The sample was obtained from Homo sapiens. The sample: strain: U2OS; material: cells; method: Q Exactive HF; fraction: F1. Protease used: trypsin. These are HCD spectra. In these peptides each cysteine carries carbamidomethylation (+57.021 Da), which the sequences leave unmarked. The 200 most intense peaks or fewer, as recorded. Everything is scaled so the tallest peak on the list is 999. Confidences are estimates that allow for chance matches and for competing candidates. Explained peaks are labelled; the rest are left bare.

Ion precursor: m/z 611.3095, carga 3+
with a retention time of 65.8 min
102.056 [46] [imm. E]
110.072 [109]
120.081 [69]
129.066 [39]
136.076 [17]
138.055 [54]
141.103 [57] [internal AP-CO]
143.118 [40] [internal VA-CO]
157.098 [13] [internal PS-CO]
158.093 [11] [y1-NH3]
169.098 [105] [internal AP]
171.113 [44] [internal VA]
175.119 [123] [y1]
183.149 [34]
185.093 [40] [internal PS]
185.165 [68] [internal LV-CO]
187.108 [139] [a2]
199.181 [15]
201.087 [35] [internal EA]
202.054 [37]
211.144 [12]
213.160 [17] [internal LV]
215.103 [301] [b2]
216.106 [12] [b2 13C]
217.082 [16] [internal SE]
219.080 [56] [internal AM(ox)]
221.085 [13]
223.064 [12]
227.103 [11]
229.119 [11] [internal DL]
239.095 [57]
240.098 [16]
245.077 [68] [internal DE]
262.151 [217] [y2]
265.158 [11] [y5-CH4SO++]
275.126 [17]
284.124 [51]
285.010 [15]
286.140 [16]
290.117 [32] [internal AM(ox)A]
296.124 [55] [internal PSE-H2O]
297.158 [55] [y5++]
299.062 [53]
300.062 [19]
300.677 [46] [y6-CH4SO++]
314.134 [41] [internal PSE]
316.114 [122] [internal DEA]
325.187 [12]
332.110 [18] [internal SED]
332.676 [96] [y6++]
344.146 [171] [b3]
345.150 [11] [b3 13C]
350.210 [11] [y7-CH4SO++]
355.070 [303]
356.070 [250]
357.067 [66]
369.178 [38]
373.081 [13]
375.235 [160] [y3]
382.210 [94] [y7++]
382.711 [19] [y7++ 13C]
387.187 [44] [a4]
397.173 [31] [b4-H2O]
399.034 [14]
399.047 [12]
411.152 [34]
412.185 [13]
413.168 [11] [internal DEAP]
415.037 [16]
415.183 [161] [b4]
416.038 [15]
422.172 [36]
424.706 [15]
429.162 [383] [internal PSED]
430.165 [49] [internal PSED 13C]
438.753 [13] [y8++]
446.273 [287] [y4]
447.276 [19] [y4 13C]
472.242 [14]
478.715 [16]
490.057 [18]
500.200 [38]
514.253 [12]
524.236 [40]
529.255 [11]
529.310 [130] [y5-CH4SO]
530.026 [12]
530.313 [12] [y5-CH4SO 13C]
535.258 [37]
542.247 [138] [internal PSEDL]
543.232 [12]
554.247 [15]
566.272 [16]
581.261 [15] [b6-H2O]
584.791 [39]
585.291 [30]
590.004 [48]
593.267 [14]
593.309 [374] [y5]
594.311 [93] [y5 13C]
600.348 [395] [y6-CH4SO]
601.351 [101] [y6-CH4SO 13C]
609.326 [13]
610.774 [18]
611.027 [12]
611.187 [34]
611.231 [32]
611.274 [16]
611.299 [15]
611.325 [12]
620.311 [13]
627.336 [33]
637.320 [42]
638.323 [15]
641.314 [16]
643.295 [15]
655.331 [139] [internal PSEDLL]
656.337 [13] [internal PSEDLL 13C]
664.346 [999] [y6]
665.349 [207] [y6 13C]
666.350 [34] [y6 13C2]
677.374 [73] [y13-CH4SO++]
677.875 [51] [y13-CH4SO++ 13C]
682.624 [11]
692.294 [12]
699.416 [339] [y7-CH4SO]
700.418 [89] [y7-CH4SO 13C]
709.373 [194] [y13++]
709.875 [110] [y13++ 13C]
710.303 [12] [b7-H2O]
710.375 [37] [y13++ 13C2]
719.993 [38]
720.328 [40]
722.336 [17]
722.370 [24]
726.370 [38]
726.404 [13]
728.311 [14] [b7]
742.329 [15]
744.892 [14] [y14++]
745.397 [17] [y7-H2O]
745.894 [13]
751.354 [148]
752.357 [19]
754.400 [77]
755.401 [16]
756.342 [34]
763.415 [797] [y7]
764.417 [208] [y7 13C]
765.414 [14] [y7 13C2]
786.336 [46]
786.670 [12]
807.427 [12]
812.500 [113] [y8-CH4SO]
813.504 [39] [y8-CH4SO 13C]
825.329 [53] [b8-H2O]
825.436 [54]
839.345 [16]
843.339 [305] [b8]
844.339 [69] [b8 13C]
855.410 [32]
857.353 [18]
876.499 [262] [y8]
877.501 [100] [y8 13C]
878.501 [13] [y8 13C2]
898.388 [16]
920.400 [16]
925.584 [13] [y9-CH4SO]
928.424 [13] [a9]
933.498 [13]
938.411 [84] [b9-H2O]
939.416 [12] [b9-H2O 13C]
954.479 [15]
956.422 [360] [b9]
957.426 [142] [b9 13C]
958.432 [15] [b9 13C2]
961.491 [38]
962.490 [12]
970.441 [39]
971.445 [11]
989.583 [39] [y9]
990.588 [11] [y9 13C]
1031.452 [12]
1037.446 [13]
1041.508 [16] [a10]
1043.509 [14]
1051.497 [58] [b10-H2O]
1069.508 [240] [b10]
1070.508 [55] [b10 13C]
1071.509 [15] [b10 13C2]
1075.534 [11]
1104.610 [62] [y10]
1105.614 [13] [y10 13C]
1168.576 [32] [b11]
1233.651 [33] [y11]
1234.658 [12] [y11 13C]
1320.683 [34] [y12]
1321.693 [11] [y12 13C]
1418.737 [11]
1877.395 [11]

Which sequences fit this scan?
VDEAPSEDLLVAM(ox)ALSR
Estimated confidence: high, 99%
Other candidates: none in contention